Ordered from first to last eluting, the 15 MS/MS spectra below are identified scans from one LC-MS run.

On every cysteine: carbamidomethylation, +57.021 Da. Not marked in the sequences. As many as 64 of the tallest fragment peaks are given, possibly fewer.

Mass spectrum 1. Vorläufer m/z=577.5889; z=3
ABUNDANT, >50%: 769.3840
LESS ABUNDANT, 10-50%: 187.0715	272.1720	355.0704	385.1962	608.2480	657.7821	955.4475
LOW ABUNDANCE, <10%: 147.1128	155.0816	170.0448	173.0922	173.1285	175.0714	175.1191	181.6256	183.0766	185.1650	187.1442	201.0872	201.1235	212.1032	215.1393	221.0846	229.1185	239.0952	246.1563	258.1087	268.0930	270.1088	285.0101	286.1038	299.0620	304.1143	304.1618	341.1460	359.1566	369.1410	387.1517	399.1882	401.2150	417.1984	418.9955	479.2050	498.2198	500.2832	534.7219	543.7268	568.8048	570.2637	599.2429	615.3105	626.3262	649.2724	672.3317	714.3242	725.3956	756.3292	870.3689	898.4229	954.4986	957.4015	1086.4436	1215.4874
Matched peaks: a2 175.07, y1 175.12, b3-H2O 286.10, b3 304.11, y2 304.16, b4-H2O 399.19, b4 417.20, y8++ 479.21, y9-H2O++ 534.72, y9++ 543.73, y4 570.26, y10-H2O++ 599.24, y10++ 608.25, y11-NH3++ 649.27, y11++ 657.78, y12++ 714.32, y6 756.33, y7 870.37, y8 957.40, y9 1086.44, y10 1215.49
Putative peptide: DSTLVEESNGEHEER (firm)
Likely also present: EAGEPGDVEPR, charge 2, m/z 578.27; its peaks: b2 201.09, b3 258.11, y2 272.17, b4 387.15, y3 401.22, y4 500.28, y5 615.31, y6 672.33, y7 769.38, y8 898.42, y9 955.45

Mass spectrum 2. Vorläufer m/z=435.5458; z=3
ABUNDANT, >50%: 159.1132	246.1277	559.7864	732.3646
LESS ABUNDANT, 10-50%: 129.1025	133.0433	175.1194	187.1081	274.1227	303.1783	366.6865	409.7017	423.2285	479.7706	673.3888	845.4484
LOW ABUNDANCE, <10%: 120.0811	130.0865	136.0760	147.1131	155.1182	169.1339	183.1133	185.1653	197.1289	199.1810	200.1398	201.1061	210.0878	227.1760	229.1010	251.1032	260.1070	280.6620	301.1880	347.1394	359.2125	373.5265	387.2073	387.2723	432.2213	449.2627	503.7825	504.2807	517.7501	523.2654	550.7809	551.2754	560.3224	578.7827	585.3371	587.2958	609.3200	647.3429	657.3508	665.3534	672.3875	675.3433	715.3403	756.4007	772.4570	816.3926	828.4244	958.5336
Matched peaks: y1 175.12, b2 260.11, y7++ 409.70, y9++ 523.27, y10-NH3++ 578.78, y10++ 587.30
Putative peptide: MQNIPMSDGRR (good)
Likely also present: SVCLIGDKEQR, charge 3, m/z 435.56; its peaks: b2 187.11, y2 303.18, b3 347.14, y3 432.22, y5 675.34, y6 732.36, y7 845.45, y8 958.53

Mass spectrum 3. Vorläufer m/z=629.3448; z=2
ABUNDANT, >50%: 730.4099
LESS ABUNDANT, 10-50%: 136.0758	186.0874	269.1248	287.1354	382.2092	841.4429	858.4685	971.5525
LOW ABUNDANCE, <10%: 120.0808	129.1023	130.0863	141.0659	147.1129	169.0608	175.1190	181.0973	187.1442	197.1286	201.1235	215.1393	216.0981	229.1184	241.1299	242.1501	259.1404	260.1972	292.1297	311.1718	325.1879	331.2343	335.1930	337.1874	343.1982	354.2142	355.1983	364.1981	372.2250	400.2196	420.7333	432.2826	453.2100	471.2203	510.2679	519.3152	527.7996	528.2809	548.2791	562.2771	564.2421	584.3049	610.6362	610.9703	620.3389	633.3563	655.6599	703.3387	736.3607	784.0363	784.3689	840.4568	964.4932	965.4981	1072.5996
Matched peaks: y1-H2O 129.10, y1-NH3 130.09, y1 147.11, b2-NH3 169.06, b2 186.09, int TL-CO 187.14, int TL-H2O 197.13, int TL 215.14, int NT 216.10, int LQ 242.15, a3 259.14, y2 260.20, b3-H2O 269.12, b3 287.14, int TLQ-H2O 325.19, y3 331.23, int TLQ 343.20, a4 372.23, b4-H2O 382.21, b4 400.22, y8-H2O++ 420.73, y4 432.28, int PNSTA 471.22, b5-H2O 510.27, y5 519.32, y10-H2O++ 527.80, b5 528.28, int PNSTAL 584.30, precursor-H2O++ 620.34, y6 633.36, y7 730.41, y8-H2O 840.46, y8-NH3 841.44, y8 858.47, y9 971.55, y10 1072.60
Putative peptide: ANTLQPNSTALK (firm)

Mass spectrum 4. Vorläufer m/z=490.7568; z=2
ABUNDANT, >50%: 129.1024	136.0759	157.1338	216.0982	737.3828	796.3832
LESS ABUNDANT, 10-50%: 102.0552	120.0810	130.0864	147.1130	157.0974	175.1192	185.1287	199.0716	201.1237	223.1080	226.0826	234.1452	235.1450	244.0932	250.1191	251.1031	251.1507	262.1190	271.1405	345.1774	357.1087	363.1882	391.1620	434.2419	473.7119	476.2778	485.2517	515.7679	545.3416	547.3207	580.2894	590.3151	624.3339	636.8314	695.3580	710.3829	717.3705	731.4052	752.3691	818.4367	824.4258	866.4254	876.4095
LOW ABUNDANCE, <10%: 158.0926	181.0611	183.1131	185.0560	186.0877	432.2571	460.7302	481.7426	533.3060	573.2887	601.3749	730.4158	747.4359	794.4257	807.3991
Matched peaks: immonium F 120.08, y1-H2O 129.10, y1-NH3 130.09, y1 147.11, a2 157.13, b2 185.13, precursor-H2O++ 481.74, y5 624.33, y7 796.38
Putative peptide: ALGDFQTTK (good)
Likely also present: NEFNLESK, charge 2, m/z 490.74; its peaks: y2 234.15, b2 244.09, y3 363.19, b3 391.16, y5 590.32, y6 737.38, y7 866.43

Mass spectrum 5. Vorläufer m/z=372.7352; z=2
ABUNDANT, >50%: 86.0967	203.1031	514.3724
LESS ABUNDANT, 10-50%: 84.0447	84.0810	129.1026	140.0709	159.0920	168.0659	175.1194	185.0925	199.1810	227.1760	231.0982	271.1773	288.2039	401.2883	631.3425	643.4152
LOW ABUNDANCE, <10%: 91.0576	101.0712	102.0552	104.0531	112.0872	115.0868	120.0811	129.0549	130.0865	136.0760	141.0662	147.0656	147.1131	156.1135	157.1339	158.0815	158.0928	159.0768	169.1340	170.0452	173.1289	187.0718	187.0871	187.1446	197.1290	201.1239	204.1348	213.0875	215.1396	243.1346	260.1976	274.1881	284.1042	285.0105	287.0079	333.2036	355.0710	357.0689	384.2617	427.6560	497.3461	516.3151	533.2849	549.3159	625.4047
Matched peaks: immonium K-NH3 84.08, immonium L/I 86.10, y1-H2O 129.10, y1-NH3 130.09, b2-H2O 141.07, y1 147.11, b2 159.08, y2 260.20, y7 643.42
Putative peptide: TGGVLGIK (good)

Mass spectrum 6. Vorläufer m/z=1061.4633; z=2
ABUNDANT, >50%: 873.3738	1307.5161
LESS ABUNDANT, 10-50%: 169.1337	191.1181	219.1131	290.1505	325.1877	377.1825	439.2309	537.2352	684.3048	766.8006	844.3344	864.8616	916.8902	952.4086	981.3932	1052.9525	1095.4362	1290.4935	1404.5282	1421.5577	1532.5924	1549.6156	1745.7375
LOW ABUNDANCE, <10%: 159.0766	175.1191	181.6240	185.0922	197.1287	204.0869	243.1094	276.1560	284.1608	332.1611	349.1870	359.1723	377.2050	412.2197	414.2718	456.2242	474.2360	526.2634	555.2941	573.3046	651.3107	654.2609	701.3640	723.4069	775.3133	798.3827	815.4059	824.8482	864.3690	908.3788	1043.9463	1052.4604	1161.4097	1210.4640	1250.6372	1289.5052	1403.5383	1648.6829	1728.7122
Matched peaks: int AS 159.08, int PV-CO 169.13, int SP 185.09, a2 191.12, int PV 197.13, b2 219.11, int QN 243.11, y2 276.16, int SPV 284.16, b3 290.15, int PVQ 325.19, a4 349.19, b4-H2O 359.17, b4 377.18, y3 377.21, int SPVQ 412.22, int PVQN 439.23, b5-H2O 456.22, b5 474.24, y4 537.24, b6-H2O 555.29, b6 573.30, int PVQNPD 651.31, y10++ 654.26, y5 684.30, b7 701.36, y12-NH3++ 766.80, y12++ 775.31, b8-NH3 798.38, b8 815.41, y13++ 824.85, y6 844.33, y15-NH3++ 908.38, y15++ 916.89, y16++ 952.41, y7 981.39, precursor-H2O++ 1052.46, precursor-NH3++ 1052.95, y8 1095.44, y9 1210.46, y10-H2O 1289.51, y10-NH3 1290.49, y10 1307.52, y11-H2O 1403.54, y11-NH3 1404.53, y11 1421.56, y12-NH3 1532.59, y12 1549.62, y13 1648.68
Putative peptide: AFASPVQNPDNHCFCTEK (firm)

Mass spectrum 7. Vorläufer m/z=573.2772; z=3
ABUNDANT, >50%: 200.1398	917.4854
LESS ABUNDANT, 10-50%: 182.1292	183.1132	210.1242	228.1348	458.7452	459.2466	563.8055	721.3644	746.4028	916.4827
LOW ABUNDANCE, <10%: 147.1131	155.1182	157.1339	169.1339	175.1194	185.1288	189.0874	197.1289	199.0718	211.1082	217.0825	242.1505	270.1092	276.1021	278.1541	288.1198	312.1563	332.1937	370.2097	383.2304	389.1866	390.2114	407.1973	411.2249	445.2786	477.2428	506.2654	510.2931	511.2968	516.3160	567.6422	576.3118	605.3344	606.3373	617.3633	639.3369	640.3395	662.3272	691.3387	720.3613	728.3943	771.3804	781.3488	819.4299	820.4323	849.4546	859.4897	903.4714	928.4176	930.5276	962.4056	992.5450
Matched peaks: y1 175.12, y4 390.21, y5 477.24, y6 576.31, y7 691.34, y14-H2O++ 721.36, b7 781.35, b8 928.42
Putative peptide: EEHSALNFVDVSGGTR (good)
Likely also present: DTALETALNAK, charge 2, m/z 573.81; its peaks: y1 147.11, b2 217.08, b3 288.12, y3 332.19, y4 445.28, y5 516.32, y6 617.36, y7 746.40, y8 859.49, y9 930.53

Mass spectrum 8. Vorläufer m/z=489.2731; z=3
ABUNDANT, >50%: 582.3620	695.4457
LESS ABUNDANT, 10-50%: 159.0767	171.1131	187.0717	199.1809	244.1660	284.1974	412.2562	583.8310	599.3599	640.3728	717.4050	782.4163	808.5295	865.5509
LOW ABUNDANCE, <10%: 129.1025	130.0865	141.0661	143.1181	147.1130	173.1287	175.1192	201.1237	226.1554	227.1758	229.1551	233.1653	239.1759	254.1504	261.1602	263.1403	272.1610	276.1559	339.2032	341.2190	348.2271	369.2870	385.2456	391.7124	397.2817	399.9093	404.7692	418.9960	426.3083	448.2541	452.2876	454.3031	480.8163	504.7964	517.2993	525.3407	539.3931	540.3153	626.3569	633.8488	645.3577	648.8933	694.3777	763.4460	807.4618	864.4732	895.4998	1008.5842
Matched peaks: y1-H2O 129.10, y1-NH3 130.09, y1 147.11, a2 159.08, b2 187.07, a3 272.16, y2 276.16, int LSAL 385.25, y6++ 391.71, y7++ 448.25, y8++ 504.80, y4 517.30, y9++ 540.32, y10++ 583.83, y11++ 640.37, y5 645.36, y6 782.42, y7 895.50, y8 1008.58
Putative peptide: GELSALLHQLQEK (firm)
Likely also present: LGLLGLPAPK, charge 2, m/z 489.82; its peaks: b2 171.11, y2 244.17, b3 284.20, b4 397.28, y4 412.26, b5 454.30, y5 525.34, y6 582.36, y7 695.45, y8 808.53, y9 865.55

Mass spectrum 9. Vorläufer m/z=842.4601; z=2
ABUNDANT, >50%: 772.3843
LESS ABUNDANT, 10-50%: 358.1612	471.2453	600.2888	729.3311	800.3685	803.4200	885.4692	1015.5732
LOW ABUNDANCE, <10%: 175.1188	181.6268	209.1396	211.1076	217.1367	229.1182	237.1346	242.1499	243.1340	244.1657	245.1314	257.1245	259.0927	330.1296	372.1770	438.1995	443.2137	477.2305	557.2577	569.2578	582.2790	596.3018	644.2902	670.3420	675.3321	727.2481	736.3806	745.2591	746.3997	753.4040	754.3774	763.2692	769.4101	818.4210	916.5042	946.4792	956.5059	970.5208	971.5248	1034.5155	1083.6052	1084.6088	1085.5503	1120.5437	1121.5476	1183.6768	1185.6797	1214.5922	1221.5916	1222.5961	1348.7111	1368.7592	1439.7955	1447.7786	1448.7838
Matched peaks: y1 175.12, a2 209.14, b2 237.13, b14-H2O++ 746.40, y8-NH3 885.47, y9 1015.57, y12 1348.71, y13 1447.78, y13 M+1 1448.78
Putative peptide: HVVFGEITEGLDVLR (good)
Likely also present: QLLHNFPPDQLTSSGAPFWSGPK, charge 3, m/z 842.10; its peaks: b2 242.15, y2 244.17, b6 753.40, y7 818.42, y9 946.48, y11 1120.54, y12 1221.59

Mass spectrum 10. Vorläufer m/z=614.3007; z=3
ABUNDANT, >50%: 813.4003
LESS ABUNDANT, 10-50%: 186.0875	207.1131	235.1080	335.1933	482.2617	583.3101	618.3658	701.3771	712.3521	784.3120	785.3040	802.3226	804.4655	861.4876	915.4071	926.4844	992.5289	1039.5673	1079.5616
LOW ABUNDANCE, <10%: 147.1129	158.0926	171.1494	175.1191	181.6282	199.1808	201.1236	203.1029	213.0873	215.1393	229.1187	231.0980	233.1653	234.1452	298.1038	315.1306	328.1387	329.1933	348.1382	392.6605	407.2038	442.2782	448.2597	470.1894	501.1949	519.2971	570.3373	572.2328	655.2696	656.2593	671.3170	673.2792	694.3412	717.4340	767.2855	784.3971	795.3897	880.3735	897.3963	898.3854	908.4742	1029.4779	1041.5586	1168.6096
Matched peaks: y1 147.11, a2 158.09, b2 186.09, int TE-CO 203.10, int TE-H2O 213.09, int IT 215.14, int TE 231.10, y2 234.15, b3-NH3 298.10, b3 315.13, y3 335.19, y7++ 407.20, y4 482.26, b5 501.19, b6 572.23, y5 583.31, b7-H2O 655.27, b7-NH3 656.26, b7 673.28, y6-H2O 694.34, y6 712.35, b8-H2O 784.31, y7-H2O 795.39, b8 802.32, y7 813.40, b9-H2O 897.40, b9-NH3 898.39, y8-H2O 908.47, b9 915.41, y8 926.48, y9 1039.57, y10 1168.61
Putative peptide: NAEGEATELITETFTSK (firm)
Likely also present: FSMGSVVAGMLK, charge 2, m/z 613.82; its peaks: b2 235.11, y4 448.26, y5 519.30, y6 618.37, y7 717.43, y8 804.47, y9 861.49, y10 992.53, y11 1079.56

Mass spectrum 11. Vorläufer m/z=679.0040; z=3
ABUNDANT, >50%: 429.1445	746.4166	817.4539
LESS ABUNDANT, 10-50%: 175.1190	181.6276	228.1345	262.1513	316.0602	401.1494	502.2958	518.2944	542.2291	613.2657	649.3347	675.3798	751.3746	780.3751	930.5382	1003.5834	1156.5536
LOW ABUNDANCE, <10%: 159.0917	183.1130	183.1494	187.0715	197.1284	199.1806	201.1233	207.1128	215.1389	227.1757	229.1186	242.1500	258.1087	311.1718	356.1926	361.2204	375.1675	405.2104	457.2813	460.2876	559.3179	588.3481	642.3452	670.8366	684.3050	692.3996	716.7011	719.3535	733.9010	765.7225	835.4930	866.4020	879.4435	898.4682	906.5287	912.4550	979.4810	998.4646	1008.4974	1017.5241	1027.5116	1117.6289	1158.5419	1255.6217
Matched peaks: y1 175.12, a2 183.15, y3 405.21, b4 457.28, y4 518.29, y5 649.33, y6 780.38, y7 879.44, b8 898.47, b9 1027.51, b10 1156.55, b11 1255.62
Putative peptide: LPVFPTQDEEVMMLTER (firm)
Likely also present: GALNPADITVLFK, charge 2, m/z 679.89; its peaks: b3 242.15, b4 356.19, y7 835.49, y8 906.53, y9 1003.58, y10 1117.63

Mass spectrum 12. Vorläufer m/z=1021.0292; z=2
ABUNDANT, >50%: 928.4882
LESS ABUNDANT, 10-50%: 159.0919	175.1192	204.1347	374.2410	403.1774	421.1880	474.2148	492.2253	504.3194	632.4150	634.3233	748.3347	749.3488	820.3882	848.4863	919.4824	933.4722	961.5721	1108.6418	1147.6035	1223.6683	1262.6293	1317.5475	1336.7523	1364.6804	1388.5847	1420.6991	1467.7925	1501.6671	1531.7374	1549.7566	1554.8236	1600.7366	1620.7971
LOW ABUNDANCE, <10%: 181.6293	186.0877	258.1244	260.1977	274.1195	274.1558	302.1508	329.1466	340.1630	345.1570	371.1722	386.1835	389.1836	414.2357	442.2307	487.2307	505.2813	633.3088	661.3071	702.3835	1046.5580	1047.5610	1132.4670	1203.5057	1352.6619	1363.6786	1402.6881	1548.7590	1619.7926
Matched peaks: b2 186.09, y2 260.20, int PGF 302.15, b4 340.16, int PGFS 389.18, int SEKP 442.23, b5 487.23, y4 504.32, y5 632.42, int PGFSML 633.31, y7 848.49, y16-H2O++ 919.48, y16++ 928.49, y8 961.57, y9 1108.64, y10 1223.67, y11 1336.75, y12 1467.79, y13 1554.82
Putative peptide: ANPGFSMLDFLSEKPFIK (firm)
Likely also present: FSWAQGTDTILADEMGLGK, charge 2, m/z 1020.49; its peaks: y2 204.13, y4 374.24, b3 421.19, b4 492.23, y5 505.28, y6 634.32, y7 749.35, y8 820.39, y9 933.47, y10 1046.56, y11 1147.60, y12 1262.63, y13 1363.68, y14 1420.70, y15 1548.76, y16 1619.79

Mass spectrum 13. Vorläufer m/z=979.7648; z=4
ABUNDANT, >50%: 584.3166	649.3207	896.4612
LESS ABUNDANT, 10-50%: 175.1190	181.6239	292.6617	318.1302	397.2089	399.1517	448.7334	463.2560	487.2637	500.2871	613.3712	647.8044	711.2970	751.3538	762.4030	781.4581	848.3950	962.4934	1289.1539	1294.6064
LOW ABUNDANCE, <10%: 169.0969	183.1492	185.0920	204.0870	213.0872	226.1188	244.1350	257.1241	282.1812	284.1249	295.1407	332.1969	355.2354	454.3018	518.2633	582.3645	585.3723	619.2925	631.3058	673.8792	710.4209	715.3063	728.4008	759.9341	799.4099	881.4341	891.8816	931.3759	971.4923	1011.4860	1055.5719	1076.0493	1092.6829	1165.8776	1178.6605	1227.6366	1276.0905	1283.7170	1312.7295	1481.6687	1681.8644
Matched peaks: int AP 169.10, y1 175.12, int PS 185.09, int PD 213.09, int QP 226.12, y5++ 244.14, int QQ 257.12, int PDA 284.12, y6++ 292.66, b4 355.24, int LPDA 397.21, int PDAD 399.15, y9++ 448.73, b5 454.30, y5 487.26, b6 582.36, y6 584.32, y13++ 647.80, b7 710.42, b8 781.46, y8 799.41, y9 896.46, y10 1011.49, b12 1227.64, y13 1294.61
Putative peptide: ALIGVQQAPFSDLPPPIHVLQETGLPDADPSQPPGASR (good)

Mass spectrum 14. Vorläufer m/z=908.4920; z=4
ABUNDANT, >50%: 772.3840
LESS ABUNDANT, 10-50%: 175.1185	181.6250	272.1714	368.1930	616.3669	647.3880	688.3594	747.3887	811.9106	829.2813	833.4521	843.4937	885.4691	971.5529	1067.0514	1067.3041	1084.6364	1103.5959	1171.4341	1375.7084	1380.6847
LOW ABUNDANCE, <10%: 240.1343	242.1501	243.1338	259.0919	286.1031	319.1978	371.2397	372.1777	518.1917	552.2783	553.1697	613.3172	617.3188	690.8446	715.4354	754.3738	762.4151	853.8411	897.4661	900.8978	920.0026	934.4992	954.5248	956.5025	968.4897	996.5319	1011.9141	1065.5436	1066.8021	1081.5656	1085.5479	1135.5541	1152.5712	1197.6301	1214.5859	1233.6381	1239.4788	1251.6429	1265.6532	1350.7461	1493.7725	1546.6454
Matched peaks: int APA 240.13, b3-H2O 286.10, y3 319.20, int PAAQ 368.19, b6 613.32, y6 616.37, y7 715.44, y9 843.49, b9 897.47, y19++ 920.00, y10-NH3 954.52, y10 971.55, b10 996.53, y11 1084.64, y23++ 1103.60
Putative peptide: DSTPVIANVVSLASAPAAQPTANANSVLQGAVPTVTAK (good)

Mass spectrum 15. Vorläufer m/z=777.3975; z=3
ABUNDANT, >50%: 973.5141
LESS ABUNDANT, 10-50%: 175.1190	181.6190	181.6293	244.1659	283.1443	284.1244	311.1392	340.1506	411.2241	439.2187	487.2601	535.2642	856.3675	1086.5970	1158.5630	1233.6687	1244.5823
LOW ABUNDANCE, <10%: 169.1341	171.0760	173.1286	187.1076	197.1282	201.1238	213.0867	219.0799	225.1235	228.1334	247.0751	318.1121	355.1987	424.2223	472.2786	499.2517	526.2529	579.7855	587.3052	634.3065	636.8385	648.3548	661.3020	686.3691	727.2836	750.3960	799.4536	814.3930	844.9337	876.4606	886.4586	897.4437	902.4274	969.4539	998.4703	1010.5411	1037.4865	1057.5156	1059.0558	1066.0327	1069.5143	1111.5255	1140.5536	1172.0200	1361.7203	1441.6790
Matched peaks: int SL-CO 173.13, y1 175.12, int VS 187.11, a2 197.13, int SL 201.12, b2 225.12, b3 340.15, a4 411.22, b4 439.22, y8++ 487.26, b5 526.25, y4 535.26, y5 648.35, b8 856.37, y7 876.46, b9 969.45, y8 973.51, y9 1086.60, y10 1233.67, b11 1244.58, y11 1361.72
Putative peptide: (pyro)-QLDVSSNELQFLPVELCSLR (firm)

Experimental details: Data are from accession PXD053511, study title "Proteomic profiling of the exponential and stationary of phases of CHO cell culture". Species sampled: Cricetulus griseus. Experimental condition: strain: CHO-K1GS (non-antibody producing); material: cell pellet; medium: CD FortiCHO with 4 mM L-glutamine; treatment: cycloheximide before harvest; dose: 100 µg/ml for 5 min; time: 96 h (exponential phase). Peptides were produced with trypsin as the protease. Run on Orbitrap Eclipse, fragmented with HCD.